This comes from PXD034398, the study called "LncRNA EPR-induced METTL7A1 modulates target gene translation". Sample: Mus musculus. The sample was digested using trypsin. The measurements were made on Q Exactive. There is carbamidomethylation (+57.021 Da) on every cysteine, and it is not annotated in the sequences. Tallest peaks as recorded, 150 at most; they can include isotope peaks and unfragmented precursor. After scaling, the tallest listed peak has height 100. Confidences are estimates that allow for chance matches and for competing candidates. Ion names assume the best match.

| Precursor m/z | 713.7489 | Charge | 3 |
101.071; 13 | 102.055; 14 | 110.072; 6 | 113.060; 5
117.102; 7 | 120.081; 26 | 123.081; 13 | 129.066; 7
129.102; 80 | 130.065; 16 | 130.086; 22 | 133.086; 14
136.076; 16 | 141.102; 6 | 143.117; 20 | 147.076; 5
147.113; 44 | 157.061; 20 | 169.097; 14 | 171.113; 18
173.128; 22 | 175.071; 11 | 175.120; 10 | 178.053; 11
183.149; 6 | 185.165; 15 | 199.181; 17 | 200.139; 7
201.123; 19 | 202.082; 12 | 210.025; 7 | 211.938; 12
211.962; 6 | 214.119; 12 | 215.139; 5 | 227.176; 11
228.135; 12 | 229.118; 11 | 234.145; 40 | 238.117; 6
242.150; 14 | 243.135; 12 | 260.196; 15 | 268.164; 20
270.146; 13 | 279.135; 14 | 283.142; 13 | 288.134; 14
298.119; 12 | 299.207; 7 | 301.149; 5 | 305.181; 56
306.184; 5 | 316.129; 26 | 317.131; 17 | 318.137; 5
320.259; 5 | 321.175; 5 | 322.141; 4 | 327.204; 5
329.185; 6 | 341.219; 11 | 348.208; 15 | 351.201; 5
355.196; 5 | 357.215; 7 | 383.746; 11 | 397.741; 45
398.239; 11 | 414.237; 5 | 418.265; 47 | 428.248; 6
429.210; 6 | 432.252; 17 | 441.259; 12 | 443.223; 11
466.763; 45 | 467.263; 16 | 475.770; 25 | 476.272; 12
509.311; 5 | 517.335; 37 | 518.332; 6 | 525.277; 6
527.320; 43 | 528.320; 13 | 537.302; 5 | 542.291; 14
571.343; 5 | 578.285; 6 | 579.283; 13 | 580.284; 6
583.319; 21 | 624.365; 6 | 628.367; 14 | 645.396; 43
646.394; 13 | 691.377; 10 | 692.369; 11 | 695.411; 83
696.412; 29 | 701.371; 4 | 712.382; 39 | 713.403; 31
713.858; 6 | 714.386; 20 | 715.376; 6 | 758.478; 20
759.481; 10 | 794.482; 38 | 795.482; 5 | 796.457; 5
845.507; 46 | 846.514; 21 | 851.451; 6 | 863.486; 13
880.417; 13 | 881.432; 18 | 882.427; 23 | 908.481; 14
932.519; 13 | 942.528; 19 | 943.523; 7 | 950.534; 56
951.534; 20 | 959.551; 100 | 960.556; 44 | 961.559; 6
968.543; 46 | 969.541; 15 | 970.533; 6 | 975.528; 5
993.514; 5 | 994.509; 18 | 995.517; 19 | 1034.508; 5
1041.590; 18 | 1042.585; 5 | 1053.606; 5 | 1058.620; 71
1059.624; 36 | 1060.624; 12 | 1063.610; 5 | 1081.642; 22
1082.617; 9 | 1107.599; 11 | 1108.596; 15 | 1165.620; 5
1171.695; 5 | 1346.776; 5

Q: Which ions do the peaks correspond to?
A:
ion	m/z
y1 +K	147.113
y2 +S	234.145
y3 +A	305.181
y4 +L	418.265
y5 +V	517.335
y6 +Q	645.396
y7 +I	758.478
y8 +S	845.507
y9 +N	959.551
y10 +V	1058.620
y11 +I	1171.695
b2 +VA	171.113
b3 +K	299.207
b5 +VE	527.320
b6 +P	624.365
b7 +A	695.411
b7++	348.208
b8 +V	794.482
b8++	397.741
b9++ +S	441.259
b10 +S	968.543
y1-H2O	129.102
y1-NH3	130.086
y4-NH3++	201.123
y6-NH3	628.367
y9-NH3	942.528
y10-NH3	1041.590
b3-H2O++	141.102
b5-H2O	509.311
b9-H2O++	432.252
b10-H2O	950.534
b10-H2O++	475.770
b11-H2O	1063.610
a2	143.117
int(SS-CO)	147.076
int(SS-H2O)	157.061
int(PA)	169.097
int(SS)	175.071
int(AK)	200.139
int(NS)	202.082
int(VN)	214.119
int(QV)	228.135
int(VE)	229.118
int(IQ)	242.150
int(PAV)	268.164
int(VNS-H2O)	283.142
int(VNS)	301.149
int(IVN)	327.204
int(IQV)	341.219
int(PAVS)	355.196
int(KVE)	357.215
int(SIVN)	414.237
int(AKVE)	428.248
int(NSIQ)	443.223
Imm-Q	101.071
Imm-E	102.055
y3 iso1	306.184
b10-H2O++ iso1	476.272
b5 iso1	528.320
y6 iso1	646.394
b7 iso1	696.412
y7 iso1	759.481
b8 iso1	795.482
y8 iso1	846.514
b10-H2O iso1	951.534
y9 iso1	960.556
y9 iso2	961.559
b10 iso1	969.541
y10-NH3 iso1	1042.585
y10 iso1	1059.624
y10 iso2	1060.624

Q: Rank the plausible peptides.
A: VAKVEPAVSSIVNSIQVLASK
Reliability: 99%
Other possibilities: none found